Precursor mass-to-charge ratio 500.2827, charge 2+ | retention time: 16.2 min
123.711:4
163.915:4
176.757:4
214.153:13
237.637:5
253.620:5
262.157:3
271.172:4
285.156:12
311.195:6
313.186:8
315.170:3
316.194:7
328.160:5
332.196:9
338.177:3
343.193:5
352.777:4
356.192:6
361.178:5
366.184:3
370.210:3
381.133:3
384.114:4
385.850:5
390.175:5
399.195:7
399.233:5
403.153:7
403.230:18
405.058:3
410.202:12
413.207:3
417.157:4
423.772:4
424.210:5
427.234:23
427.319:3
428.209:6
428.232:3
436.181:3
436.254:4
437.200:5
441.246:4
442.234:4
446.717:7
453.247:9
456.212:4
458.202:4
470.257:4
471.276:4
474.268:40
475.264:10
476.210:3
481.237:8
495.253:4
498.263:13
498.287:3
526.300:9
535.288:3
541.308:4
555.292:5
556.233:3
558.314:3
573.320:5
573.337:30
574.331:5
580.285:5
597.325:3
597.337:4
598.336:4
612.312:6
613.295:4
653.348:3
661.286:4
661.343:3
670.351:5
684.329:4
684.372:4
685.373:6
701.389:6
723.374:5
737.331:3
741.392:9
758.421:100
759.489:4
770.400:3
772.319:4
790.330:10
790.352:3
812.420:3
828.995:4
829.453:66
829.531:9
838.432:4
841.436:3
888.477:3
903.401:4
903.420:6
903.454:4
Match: (+57.02)-IAGQVAAANK, fairly high, 90%
Theoretical neutral mass: 998.5509 Da; Source protein: Small ribosomal subunit protein eS19 (RPS19, P39019); Position in protein: 134-143; Protein's organism: Homo sapiens; Observed mass: 998.551 Da; Stretches of unproven order: A8-K10
Fragment assignments: a(2) (214.153) | y(5)++ (237.637) | int. GQV (285.156) | int. VAAA (313.186) | y(3)-NH3 (315.170) | int. AAAN (328.160) | y(3) (332.196) | int. AGQV (356.192) | int. QVAA (370.210) | a(4) (399.233) | y(4) (403.230) | b(4)-NH3 (410.202) | b(4) (427.234) | y(5) (474.268) | b(5) (526.300) | y(6) (573.337) | b(6) (597.337) | y(7)-NH3 (684.372) | y(7) (701.389) | y(8)-NH3 (741.392) | y(8) (758.421) | y(9)-NH3 (812.420) | y(9) (829.453)

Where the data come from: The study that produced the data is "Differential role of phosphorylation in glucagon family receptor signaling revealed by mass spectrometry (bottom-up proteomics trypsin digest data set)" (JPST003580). The origin of the sample is Homo sapiens. The sample: strain: FreeStyle 293-F; material: cells; treatment: GIP (1-42); dose: 1 µM; time: 10 min. The digesting enzyme was trypsin.